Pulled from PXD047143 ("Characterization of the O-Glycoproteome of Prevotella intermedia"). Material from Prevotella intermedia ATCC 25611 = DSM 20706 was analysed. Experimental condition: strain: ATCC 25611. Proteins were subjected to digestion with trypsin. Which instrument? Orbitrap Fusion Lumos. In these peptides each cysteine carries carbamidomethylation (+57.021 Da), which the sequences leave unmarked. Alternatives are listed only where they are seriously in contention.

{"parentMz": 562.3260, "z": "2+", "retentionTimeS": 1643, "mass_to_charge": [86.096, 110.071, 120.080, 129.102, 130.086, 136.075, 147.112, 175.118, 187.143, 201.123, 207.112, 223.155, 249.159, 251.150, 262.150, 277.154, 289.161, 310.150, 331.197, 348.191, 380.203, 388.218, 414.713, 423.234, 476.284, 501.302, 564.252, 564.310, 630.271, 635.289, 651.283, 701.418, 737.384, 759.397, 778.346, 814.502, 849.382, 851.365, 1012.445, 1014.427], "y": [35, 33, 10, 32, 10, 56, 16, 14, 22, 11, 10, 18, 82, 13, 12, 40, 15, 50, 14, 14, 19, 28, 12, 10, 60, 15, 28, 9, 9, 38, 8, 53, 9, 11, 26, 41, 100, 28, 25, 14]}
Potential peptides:
* TAHISIIGPSK	secure
Modifications: none | Chemical formula: C50H86N14O15 | Monoisotopic mass: 1122.6397 Da | Precursor mass error: -2.0 ppm | Intensity explained: 38% | Source protein: Phosphoribosylamine--glycine ligase (purD, A0A2M8M3E1) | Protein's organism: Prevotella intermedia | Residues whose order the peaks leave open: T1-A2, S5-I6, P9-S10
Assigned peaks:
86.096 → immonium L/I
110.071 → immonium H
129.102 → y1-18
130.086 → y1-17
147.112 → y1
310.150 → b3
331.197 → y3
388.218 → y4
423.234 → b4
476.284 → y9^2
501.302 → y5
701.418 → y7
814.502 → y8